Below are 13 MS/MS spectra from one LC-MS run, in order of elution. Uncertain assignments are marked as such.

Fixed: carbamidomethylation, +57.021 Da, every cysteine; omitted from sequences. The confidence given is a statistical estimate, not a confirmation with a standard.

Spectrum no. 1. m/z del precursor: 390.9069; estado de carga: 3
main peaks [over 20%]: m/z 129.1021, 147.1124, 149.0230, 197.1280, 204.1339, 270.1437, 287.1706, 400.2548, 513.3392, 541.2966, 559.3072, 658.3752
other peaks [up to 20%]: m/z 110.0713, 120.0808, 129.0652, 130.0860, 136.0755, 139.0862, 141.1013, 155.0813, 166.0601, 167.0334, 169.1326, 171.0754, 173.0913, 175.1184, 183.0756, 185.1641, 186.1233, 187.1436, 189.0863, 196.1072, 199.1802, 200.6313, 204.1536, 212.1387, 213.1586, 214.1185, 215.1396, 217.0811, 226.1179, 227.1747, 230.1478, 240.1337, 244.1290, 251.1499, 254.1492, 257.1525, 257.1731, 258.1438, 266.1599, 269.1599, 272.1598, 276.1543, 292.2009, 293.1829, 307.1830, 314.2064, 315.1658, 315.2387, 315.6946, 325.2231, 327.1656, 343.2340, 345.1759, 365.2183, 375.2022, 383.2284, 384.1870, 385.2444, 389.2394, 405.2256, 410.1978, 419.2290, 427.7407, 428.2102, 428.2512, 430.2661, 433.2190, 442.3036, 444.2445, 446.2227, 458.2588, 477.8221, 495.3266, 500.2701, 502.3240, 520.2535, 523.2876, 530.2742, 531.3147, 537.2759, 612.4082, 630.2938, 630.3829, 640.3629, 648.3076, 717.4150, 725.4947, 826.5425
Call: RMLEKLGVPK [45%]
Peak assignments:
  147.1124 y1
  343.2340 y3
  400.2548 y4
  200.6313 y4(2+)
  513.3392 y5
  257.1731 y5(2+)
  530.2742 b4
  658.3752 b5
  129.1021 y1-H2O
  130.0860 y1-NH3
  325.2231 y3-H2O
  640.3629 b5-H2O

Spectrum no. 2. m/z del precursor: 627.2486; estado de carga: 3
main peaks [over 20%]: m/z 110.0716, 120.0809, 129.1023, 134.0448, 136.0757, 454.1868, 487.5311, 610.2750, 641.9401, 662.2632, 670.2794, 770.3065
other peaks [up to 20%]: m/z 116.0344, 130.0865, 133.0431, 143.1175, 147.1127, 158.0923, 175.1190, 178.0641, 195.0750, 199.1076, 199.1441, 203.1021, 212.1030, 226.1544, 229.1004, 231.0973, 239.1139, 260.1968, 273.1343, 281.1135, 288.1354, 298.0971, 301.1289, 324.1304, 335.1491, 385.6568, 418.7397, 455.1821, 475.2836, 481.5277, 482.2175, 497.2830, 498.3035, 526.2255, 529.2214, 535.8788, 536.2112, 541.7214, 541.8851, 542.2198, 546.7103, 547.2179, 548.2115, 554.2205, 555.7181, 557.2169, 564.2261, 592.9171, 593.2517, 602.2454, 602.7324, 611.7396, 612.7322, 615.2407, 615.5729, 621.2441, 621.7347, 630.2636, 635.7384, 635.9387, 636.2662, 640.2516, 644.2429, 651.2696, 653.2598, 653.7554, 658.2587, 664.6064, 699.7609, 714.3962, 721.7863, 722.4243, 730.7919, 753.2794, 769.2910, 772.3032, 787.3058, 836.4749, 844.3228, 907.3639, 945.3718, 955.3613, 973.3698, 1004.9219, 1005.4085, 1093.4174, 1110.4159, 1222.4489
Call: unassigned

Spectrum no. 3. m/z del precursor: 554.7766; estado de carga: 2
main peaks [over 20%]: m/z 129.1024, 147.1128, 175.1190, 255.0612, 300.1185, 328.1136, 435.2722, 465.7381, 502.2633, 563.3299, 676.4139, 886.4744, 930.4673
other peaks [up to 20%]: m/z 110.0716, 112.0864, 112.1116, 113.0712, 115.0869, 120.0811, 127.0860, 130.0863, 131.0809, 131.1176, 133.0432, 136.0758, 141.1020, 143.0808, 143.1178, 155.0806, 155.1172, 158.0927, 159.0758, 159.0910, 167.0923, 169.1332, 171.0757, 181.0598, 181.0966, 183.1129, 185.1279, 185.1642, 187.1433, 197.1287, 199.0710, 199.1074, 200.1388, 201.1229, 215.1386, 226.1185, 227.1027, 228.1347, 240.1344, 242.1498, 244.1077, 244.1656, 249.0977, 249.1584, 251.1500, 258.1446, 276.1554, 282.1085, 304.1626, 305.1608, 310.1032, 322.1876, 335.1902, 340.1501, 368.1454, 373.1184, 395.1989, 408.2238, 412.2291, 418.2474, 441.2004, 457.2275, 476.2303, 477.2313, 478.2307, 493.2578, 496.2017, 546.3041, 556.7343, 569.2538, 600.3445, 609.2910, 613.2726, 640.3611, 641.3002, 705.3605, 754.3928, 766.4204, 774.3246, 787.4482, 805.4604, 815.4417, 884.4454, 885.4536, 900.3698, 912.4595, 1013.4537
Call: unknown

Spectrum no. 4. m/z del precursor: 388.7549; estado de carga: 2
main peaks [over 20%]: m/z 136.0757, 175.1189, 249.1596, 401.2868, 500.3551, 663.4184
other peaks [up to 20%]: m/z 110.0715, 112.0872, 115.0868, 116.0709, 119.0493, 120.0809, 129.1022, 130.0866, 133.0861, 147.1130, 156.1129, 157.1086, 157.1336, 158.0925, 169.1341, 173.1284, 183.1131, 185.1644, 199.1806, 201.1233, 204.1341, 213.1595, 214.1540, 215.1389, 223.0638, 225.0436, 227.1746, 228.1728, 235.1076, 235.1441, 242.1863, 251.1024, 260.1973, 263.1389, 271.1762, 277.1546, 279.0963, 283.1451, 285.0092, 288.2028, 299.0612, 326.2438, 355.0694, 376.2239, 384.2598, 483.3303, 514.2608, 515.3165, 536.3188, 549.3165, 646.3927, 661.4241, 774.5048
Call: LKAAFVK [45%]
Peak assignments:
  147.1130 y1
  663.4184 y6
  242.1863 b2
  384.2598 b4
  129.1022 y1-H2O
  130.0866 y1-NH3
  228.1728 y2-H2O
  376.2239 y3-NH3
  646.3927 y6-NH3
  120.0809 immonium F

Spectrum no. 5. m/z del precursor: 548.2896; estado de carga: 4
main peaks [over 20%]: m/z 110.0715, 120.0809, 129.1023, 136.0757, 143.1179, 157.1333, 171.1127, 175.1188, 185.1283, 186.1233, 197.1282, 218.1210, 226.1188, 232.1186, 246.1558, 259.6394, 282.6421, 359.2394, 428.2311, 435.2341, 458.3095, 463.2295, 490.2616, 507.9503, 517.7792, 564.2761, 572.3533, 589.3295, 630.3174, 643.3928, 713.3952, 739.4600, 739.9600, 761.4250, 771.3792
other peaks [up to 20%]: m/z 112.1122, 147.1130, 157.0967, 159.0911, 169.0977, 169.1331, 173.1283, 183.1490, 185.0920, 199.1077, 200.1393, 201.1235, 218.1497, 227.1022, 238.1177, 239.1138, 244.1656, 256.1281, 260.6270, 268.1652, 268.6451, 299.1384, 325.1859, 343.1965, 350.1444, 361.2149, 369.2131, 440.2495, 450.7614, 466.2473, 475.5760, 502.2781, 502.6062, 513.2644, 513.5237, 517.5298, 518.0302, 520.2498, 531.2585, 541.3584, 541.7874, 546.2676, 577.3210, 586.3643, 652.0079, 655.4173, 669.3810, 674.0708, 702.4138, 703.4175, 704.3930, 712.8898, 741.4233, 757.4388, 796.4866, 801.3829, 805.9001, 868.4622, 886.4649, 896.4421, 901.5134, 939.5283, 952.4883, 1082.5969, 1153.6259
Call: unassigned

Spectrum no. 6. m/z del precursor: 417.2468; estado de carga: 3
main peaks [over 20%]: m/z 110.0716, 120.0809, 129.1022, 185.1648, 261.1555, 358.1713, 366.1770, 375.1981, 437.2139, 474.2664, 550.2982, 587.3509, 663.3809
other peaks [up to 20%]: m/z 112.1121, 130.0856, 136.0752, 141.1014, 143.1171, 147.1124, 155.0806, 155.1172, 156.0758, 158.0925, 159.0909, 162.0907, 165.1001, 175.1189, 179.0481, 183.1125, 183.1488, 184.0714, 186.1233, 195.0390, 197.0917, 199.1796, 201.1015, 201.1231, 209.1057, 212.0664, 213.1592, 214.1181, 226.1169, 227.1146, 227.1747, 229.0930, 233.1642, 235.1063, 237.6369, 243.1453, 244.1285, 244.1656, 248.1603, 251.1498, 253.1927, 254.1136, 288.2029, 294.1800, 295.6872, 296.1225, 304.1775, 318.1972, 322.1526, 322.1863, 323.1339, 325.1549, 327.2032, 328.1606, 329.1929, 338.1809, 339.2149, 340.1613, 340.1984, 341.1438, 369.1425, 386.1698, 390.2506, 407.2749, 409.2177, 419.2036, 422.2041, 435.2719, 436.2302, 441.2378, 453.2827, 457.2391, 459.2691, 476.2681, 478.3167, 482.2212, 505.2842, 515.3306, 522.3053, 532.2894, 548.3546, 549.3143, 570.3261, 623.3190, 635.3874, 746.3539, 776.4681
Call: no reliable match

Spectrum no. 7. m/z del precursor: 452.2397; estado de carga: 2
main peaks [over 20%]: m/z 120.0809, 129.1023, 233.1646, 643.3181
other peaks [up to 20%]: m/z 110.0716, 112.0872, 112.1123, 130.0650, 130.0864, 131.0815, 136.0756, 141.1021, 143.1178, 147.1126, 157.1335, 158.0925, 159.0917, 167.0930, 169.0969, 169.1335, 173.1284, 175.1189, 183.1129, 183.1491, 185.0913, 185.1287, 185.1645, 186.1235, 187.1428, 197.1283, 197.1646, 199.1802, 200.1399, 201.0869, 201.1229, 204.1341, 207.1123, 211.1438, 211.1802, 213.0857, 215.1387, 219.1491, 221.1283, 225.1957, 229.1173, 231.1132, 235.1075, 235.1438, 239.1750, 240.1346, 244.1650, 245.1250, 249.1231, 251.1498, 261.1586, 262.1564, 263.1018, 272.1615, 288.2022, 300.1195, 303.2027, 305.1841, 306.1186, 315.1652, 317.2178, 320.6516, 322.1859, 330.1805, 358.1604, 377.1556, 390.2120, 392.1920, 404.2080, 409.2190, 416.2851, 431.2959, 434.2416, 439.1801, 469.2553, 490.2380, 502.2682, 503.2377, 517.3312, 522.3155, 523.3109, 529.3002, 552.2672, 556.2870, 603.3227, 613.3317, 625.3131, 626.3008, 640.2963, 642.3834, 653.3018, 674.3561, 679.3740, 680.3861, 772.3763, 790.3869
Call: LFSFFSR [85%]
Explained intensity: 47%
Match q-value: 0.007
Peak assignments:
  175.1189 y1
  409.2190 y3
  556.2870 y4
  643.3181 y5
  790.3869 y6
  261.1586 b2
  158.0925 y1-NH3
  245.1250 y2-NH3
  392.1920 y3-NH3
  625.3131 y5-H2O
  772.3763 y6-H2O
  330.1805 b3-H2O
  233.1646 a2
  207.1123 internal FS-CO
  235.1075 internal FS
  112.0872 immonium R-NH3
  120.0809 immonium F

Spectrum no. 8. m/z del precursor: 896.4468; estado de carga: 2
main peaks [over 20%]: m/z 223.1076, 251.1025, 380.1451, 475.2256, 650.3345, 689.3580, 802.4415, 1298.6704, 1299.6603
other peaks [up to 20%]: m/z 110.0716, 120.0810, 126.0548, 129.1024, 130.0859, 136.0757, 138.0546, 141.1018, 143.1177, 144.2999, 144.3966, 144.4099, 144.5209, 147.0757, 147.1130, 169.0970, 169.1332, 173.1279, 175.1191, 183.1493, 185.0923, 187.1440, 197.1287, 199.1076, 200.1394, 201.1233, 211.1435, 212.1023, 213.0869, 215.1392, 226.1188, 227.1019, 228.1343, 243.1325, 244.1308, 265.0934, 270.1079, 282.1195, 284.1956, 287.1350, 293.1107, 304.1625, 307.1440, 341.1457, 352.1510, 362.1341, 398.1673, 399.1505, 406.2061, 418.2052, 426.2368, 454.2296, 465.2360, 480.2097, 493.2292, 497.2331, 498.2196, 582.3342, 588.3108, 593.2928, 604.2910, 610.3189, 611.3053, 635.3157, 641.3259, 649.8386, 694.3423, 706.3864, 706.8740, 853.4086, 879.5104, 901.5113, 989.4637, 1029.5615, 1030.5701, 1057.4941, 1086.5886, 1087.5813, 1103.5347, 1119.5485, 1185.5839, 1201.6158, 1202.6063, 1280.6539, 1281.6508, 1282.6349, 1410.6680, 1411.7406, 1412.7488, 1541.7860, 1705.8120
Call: no reliable match

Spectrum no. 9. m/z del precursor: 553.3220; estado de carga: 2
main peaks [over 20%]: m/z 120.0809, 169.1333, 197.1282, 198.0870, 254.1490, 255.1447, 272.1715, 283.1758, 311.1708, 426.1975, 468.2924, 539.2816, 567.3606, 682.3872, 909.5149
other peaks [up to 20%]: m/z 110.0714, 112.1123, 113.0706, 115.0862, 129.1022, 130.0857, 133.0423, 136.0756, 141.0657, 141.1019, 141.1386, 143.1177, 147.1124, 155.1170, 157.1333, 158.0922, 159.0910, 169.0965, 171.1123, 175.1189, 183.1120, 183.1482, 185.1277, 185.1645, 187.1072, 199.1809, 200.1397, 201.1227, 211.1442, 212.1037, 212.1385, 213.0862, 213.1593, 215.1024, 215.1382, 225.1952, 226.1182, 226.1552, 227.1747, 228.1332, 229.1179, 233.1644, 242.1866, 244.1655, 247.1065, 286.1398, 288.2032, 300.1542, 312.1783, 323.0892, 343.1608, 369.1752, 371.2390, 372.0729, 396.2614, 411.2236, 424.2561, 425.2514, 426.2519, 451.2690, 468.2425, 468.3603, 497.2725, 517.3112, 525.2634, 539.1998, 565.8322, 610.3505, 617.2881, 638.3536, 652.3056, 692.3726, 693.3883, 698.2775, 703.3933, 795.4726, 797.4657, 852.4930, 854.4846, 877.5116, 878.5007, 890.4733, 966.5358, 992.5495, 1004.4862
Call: no confident match

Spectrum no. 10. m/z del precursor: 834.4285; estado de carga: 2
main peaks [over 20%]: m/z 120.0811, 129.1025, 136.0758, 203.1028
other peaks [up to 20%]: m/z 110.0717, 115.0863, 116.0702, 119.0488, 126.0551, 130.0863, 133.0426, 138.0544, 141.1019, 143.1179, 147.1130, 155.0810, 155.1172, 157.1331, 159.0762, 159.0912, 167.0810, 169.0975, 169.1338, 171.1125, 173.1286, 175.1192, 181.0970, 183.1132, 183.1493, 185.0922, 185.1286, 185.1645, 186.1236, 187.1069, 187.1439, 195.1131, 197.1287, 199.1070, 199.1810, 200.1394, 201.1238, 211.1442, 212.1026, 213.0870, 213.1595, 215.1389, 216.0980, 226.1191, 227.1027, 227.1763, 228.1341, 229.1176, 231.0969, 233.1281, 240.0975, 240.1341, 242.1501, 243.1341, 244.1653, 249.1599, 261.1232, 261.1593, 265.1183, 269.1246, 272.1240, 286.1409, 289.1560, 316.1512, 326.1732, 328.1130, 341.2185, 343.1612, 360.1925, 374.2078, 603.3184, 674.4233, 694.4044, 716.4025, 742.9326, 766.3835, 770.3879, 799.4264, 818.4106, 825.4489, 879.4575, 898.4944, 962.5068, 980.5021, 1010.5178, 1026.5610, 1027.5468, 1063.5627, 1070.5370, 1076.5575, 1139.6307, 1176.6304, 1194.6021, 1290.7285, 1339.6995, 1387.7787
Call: YPLYTQITVDIGTPS [75%]
Peak assignments:
  203.1028 y2
  261.1232 b2
  374.2078 b3
  766.3835 b6
  879.4575 b7
  980.5021 b8
  1194.6021 b10
  185.0922 y2-H2O
  286.1409 y3-H2O
  343.1612 y4-H2O
  962.5068 b8-H2O
  233.1281 a2
  316.1512 internal TVD
  716.4025 internal PLYTQI
  136.0758 immonium Y

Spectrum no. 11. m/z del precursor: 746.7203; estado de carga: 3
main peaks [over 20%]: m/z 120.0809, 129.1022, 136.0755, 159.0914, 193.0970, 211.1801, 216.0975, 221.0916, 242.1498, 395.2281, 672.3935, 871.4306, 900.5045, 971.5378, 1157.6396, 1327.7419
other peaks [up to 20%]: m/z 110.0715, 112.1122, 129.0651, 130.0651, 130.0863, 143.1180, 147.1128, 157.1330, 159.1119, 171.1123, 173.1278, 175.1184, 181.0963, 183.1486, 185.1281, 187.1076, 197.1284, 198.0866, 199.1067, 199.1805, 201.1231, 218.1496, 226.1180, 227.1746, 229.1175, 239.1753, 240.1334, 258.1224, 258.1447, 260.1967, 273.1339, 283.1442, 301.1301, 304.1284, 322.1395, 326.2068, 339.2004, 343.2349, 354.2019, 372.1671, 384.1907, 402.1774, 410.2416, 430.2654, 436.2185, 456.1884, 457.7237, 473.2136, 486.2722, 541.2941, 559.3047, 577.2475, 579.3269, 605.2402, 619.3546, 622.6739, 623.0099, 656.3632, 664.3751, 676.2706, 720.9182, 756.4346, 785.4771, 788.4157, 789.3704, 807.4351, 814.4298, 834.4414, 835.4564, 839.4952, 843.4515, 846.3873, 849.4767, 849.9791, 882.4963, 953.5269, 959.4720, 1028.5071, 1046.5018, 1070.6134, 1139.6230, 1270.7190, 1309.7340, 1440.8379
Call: unknown

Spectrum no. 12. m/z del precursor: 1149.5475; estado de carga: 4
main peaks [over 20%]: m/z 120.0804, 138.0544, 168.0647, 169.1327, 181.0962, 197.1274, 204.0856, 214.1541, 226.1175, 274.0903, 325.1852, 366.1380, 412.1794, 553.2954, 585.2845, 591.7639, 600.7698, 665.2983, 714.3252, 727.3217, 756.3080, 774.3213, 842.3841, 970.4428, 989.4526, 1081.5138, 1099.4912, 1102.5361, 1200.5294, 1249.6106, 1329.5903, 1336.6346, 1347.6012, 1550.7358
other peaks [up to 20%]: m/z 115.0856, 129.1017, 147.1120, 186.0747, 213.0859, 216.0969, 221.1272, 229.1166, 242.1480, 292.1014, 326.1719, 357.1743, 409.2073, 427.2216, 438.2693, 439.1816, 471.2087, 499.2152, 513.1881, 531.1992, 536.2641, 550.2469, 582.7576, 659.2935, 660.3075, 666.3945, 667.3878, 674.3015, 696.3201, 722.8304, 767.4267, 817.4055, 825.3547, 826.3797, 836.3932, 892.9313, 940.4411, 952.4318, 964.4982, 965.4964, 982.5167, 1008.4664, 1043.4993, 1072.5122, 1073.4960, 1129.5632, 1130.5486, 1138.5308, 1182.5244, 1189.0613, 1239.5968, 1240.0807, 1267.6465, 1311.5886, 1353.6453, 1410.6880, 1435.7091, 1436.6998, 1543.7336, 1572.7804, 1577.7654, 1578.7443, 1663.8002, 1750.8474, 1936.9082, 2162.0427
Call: no peptide assigned

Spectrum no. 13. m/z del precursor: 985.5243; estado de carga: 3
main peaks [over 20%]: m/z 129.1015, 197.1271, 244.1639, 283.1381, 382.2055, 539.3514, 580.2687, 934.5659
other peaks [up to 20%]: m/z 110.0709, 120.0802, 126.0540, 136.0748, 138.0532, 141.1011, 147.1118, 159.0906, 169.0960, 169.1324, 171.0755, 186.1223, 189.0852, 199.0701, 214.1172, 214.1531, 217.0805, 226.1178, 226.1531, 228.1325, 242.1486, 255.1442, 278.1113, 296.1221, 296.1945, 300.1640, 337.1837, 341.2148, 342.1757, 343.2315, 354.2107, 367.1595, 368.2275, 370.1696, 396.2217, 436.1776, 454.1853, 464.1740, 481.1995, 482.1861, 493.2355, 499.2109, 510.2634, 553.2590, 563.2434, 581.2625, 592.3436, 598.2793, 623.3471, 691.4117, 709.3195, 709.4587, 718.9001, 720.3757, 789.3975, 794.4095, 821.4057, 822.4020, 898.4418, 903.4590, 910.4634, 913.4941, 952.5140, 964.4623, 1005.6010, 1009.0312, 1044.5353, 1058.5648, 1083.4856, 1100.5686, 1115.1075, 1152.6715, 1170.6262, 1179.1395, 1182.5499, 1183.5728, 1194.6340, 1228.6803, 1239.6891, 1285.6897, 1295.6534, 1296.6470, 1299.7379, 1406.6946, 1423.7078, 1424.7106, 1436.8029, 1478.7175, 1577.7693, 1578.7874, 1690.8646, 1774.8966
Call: unidentified

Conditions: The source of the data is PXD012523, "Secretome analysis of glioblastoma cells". Derived from Homo sapiens. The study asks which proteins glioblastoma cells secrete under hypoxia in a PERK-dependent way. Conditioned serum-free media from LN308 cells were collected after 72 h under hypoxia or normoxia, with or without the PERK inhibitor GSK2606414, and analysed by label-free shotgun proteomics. The sample: strain: LN308 glioblastoma cell line; material: conditioned medium (secretome); medium: serum-free DMEM; extract: ethanol-precipitated proteins, tryptic digest. The digest was prepared with trypsin. Measured on Q Exactive (HCD).